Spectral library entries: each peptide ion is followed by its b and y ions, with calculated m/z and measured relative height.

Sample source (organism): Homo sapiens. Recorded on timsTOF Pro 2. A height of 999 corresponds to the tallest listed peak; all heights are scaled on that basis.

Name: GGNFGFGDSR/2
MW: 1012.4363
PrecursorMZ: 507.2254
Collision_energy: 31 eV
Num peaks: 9
229.09 204 b3+
262.15 394 y2+
377.18 192 y3+
433.18 230 b5+
434.20 502 y4+
581.27 524 y5+
638.29 999 y6+
785.36 398 y7+
899.40 173 y8+

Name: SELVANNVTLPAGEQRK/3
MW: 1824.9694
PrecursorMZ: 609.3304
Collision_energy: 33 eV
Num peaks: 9
393.22 485 y7++
500.27 265 b5+
617.34 501 y5+
688.37 245 y6+
699.38 705 y13++
785.43 999 y7+
805.45 556 y15++
928.47 207 b9+
999.56 133 y9+

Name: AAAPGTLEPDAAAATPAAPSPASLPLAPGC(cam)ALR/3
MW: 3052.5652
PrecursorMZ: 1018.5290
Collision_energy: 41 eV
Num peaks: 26
368.19 787 b5+
477.76 891 y9++
576.29 545 y5+
582.32 432 b7+
661.87 484 y13++
673.35 999 y6+
711.37 891 b8+
744.38 459 y7+
753.91 930 y15++
857.47 246 y8+
873.47 640 y18++
923.45 420 b10+
954.52 497 y9+
959.51 467 y20++
994.48 151 b11+
1030.55 471 y22++
1065.52 459 b12+
1136.56 540 b13+
1154.64 566 y11+
1172.11 510 y25++
1207.60 653 b14+
1236.63 329 y26++
1293.17 619 y27++
1308.64 471 b15+
1476.73 506 b17+
1506.81 359 y15+

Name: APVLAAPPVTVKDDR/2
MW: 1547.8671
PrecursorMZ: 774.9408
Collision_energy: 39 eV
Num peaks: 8
381.25 302 b4+
452.29 761 b5+
523.32 999 b6+
632.34 559 y5+
1026.56 583 y9+
1097.59 410 y10+
1168.63 514 y11+
1281.72 361 y12+

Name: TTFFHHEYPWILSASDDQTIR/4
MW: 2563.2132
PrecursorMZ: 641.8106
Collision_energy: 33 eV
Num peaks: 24
389.25 251 y3+
417.70 214 y7++
450.70 364 b7++
517.31 790 y4+
532.24 320 b8++
553.28 284 y10++
580.76 289 b9++
632.34 999 y5+
634.30 137 b5+
673.80 346 b10++
730.34 545 b11++
747.36 534 y6+
771.36 190 b6+
786.89 282 b12++
830.40 284 b13++
834.40 282 y7+
865.92 512 b14++
900.40 300 b7+
905.43 269 y8+
992.46 296 y9+
1063.46 236 b8+
1105.55 245 y10+
1160.52 227 b9+
1218.63 154 y11+

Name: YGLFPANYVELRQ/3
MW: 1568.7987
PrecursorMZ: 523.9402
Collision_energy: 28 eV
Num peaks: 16
303.18 131 y2+
334.18 352 b3+
416.26 338 y3+
481.24 360 b4+
545.29 454 y9++
545.30 999 y4+
578.30 465 b5+
618.82 570 y10++
644.37 329 y5+
649.33 321 b6+
763.38 559 b7+
807.44 241 y6+
921.48 321 y7+
926.44 264 b8+
1025.51 318 b9+
1089.57 40 y9+